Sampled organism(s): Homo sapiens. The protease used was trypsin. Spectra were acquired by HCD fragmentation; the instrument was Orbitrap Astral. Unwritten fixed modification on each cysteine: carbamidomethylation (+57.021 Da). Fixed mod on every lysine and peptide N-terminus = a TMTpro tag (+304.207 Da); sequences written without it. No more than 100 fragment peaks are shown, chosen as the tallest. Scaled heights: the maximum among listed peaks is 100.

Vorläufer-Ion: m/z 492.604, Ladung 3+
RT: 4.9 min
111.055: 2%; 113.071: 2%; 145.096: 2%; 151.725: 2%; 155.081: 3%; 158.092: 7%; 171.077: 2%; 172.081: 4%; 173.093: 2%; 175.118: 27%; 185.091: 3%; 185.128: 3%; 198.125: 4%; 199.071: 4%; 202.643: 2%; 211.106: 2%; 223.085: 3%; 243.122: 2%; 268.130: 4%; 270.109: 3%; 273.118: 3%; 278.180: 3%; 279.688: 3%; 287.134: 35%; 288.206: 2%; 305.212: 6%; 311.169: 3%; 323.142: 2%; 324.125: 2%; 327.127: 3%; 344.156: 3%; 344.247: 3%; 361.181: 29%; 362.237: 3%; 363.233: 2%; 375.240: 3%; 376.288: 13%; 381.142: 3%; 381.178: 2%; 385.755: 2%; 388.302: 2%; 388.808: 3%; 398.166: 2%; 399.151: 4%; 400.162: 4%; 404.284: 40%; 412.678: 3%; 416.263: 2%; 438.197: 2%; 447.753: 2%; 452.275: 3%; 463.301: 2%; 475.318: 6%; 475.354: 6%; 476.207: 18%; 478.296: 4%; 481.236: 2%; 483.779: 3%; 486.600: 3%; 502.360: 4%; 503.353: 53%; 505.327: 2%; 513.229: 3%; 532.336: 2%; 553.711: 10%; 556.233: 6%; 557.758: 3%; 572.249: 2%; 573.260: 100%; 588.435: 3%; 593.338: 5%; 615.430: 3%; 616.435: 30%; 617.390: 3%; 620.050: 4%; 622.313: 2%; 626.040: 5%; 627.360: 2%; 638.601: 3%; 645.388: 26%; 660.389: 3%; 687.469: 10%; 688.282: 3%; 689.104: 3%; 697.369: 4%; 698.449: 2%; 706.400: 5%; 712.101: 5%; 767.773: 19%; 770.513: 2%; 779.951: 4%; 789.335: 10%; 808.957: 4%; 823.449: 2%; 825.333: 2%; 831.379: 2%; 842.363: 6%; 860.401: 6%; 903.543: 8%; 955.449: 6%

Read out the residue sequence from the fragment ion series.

Given a precursor m/z of 492.604 and a charge of 3+, the neutral mass equals 1474.790 Da.

y ions in order from the C-terminus, measured from water plus a proton (19.018):
y1 175.118: +156.100 = R
y 361.181: +186.063 = a gap that could be W, or A + D, or E + G
y 476.207: +115.026 = D
y 573.260: +97.053 = P
y 688.282: +115.022 = D
y 789.335: +101.053 = T
Final y -> MH+: 686.46 = a gap that this step does not resolve

Beginning at a proton (1.007), read the b ions from the N-terminus:
b1 404.284: +403.277 = V with the terminal +304.21
b2 503.353: +99.069 = V
b3 616.435: +113.082 = L/I
b4 687.469: +71.034 = A
b6 903.543: +216.074 = a gap that could be D + T, or E + S

These singly charged ions give only part of the sequence: VVLATDPD[gap 186.063]R. L = Leu or Ile.

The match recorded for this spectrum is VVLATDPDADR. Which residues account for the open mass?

186.063 Da is AD, whose residues add up to 186.064.
Its calculated mass is 1474.795 Da, and the precursor gives 1474.790.

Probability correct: 99%
Explained peaks: y_1 175.12; y_3 361.18; y_4 476.21; y_5 573.26; y_5++ 287.13; y_6 688.28; y_7 789.34; b_1 404.28; b_2 503.35; b_3 616.44; b_4 687.47; b_6 903.54; y_1-NH3 158.09; y_2-NH3 273.12; y_3-NH3 344.16; y_5-NH3 556.23; y_8-H2O 842.36; y_9-H2O 955.45; b_5-H2O 770.51; a_1 376.29; a_2 475.35; a_3 588.44; precursor-H2O+++ 486.60; int(AT-CO) 145.10; int(AT-H2O) 155.08; int(AT) 173.09; int(LA) 185.13; int(DPDA) 399.15; cleaved tag 305.21